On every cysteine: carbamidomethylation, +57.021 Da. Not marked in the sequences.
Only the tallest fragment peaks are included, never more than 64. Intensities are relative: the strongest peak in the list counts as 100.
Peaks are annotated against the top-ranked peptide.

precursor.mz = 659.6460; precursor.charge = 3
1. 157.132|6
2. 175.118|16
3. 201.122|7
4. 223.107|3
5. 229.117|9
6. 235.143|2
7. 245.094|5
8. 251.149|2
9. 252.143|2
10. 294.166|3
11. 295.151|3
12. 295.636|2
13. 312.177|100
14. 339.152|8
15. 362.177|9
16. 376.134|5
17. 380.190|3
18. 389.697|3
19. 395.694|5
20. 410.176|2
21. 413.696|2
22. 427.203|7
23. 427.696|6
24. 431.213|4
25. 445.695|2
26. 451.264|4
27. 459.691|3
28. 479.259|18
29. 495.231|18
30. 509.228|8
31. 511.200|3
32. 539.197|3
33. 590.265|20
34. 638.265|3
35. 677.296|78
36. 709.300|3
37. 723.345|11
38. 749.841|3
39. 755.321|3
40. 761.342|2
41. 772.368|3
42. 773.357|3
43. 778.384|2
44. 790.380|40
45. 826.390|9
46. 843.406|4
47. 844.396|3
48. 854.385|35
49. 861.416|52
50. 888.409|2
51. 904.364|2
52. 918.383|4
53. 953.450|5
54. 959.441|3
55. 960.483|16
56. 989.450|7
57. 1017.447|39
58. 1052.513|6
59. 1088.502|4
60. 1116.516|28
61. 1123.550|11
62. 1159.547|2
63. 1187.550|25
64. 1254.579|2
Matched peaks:
175.118	y1
312.177	y2
427.203	y3
590.265	y4
295.636	y4++
677.296	y5
339.152	y5++
790.380	y6
395.694	y6++
861.416	y7
431.213	y7++
960.483	y8
1123.550	y9
1254.579	y10
749.841	y12++
229.117	b2
479.259	b4
723.345	b6
362.177	b6++
854.385	b7
427.696	b7++
1017.447	b8
509.228	b8++
1116.516	b9
1187.550	b10
294.166	y2-H2O
295.151	y2-NH3
410.176	y3-NH3
772.368	y6-H2O
773.357	y6-NH3
843.406	y7-H2O
844.396	y7-NH3
953.450	b8-CH4SO
1052.513	b9-CH4SO
201.122	a2
451.264	a4
826.390	a7
989.450	a8
245.094	int. PM(+15.99)
251.149	int. IH
376.134	int. PM(+15.99)M
380.190	int. EIH
539.197	int. PM(+15.99)MY
638.265	int. PM(+15.99)MYV
709.300	int. PM(+15.99)MYVA
Rank 1: VEIHPM(+15.99)MYVALSYDHR
Match confidence: confident
Molecular formula: C88H133N23O25S2; Error: -6.2 ppm; Explained intensity: 90%; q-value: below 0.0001; Protein match: Dihydrolipoyllysine-residue succinyltransferase component of 2-oxoglutarate dehydrogenase complex (Fjoh_1255, A5FKI1); Protein positions: 364-379; Taxon: Flavobacterium johnsoniae; Observed mass: 1975.916 Da

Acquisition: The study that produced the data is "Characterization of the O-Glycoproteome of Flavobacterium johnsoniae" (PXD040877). The sample was obtained from Flavobacterium johnsoniae UW101. Digestion of the proteins employed trypsin. Spectrometer: Orbitrap Fusion Lumos.